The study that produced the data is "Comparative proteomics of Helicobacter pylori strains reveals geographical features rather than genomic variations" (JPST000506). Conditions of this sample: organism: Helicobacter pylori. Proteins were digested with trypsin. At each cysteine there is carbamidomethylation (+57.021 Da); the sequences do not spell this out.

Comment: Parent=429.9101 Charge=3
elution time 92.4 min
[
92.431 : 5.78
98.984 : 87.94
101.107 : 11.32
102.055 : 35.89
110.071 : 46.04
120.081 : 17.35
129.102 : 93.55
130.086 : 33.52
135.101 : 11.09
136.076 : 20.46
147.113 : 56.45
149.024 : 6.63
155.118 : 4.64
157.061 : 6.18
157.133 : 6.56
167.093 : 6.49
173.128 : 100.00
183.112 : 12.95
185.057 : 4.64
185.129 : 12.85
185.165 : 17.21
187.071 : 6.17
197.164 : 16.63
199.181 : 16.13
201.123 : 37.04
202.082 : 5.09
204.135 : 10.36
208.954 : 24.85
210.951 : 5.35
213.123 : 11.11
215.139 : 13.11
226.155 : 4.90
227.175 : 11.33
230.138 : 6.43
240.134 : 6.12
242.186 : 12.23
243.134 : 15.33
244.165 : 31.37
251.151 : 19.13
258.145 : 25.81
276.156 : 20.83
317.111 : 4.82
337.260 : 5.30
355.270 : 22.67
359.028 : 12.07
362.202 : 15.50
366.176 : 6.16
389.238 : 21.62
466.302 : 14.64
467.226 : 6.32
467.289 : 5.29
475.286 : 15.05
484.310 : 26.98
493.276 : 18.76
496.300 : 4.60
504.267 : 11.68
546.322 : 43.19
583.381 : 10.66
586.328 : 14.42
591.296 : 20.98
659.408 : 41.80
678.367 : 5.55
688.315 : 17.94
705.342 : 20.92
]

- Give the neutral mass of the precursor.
  Applying (m/z − 1.00728) × 3 yields 1286.708 Da.

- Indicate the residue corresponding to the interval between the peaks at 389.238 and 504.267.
  The two peaks differ by 115.029; this matches aspartate (D), residue mass 115.027.

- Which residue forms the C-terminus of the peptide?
  Residue: lysine (K).

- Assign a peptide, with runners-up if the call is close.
  KLLEVNSDLEK
Estimated probability: 0.99

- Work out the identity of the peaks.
  101.11 [a1] | 102.06 [imm(E)] | 129.10 [y1-H2O] | 130.09 [y1-NH3] | 147.11 [y1] | 242.19 [b2] | 258.15 [y2-H2O] | 276.16 [y2] | 317.11 [NSD internal] | 337.26 [b3-H2O] | 355.27 [b3] | 389.24 [y3] | 466.30 [b4-H2O] | 467.23 [y8++] | 467.29 [b4-NH3] | 484.31 [b4] | 504.27 [y4] | 583.38 [b5] | 591.30 [y5] | 688.32 [y6-NH3] | 705.34 [y6]

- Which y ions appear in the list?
  y1, y2, y3, y4, y5, y6 and y8.

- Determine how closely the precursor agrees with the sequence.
  Referenced to the computed m/z of 429.9100, the error is +0.2 ppm.

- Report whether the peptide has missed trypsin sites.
  Missed cleavages: 1; C-terminal to K1.

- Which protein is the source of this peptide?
  2,3,4,5-tetrahydropyridine-2,6-carboxylate N-succinyltransferase (HG562_03765, A0AAE7PNK0, Helicobacter pylori), residues 347 to 357; it is shared, with other genes numbering 1.